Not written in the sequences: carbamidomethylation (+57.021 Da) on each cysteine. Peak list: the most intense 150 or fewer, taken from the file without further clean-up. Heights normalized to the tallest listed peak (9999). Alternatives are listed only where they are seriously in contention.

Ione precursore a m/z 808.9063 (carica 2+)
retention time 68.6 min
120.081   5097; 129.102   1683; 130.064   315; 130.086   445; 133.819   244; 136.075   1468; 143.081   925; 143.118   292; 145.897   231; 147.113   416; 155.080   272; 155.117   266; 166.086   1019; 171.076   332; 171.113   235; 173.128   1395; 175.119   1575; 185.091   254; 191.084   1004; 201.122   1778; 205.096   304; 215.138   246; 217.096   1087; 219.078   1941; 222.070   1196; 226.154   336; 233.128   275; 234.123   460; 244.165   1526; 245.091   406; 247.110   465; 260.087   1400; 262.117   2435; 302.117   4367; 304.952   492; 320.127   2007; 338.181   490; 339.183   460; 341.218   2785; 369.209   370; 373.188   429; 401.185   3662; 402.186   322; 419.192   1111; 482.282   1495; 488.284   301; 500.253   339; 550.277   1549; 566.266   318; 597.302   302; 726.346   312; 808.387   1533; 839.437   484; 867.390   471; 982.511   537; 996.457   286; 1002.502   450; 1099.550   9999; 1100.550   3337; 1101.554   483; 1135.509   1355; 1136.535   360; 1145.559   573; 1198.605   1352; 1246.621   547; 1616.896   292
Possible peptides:
- SMTVVPYLEDLHGR (high)
Modifications: none | Chemical formula: C71H113N19O22S | Calculated mass: 1615.8028 Da | Precursor error: -3.0 ppm | Matched intensity: 56% | Bond coverage: 10 of 13 | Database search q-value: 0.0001 | Observed mass: 1615.798 Da | Stretches of unproven order: S1-M2, L11-G13
Fragment matches:
ion	m/z
y1	175.12
y4	482.28
y5	597.30
y6	726.35
y7	839.44
y8	1002.50
y9	1099.55
y9^2	550.28
y10	1198.61
b2	219.08
b3	320.13
b4	419.19
b10	1135.51
b3-H2O	302.12
b4-H2O	401.19
b5-H2O	500.25
a2	191.08
int(TV-CO)	173.13
int(TV)	201.12
immonium Y	136.08
b4-H2O isotope	402.19
y9 isotope	1100.55
y9 2nd isotope	1101.55

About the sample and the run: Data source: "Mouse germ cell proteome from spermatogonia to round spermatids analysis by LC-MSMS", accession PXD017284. Organism of origin: Mus musculus. Conditions of this sample: material: male germ cells; fraction: fraction 3. Proteolysis: trypsin. The peptide ions were fragmented by HCD; the mass spectrometer was Q Exactive HF.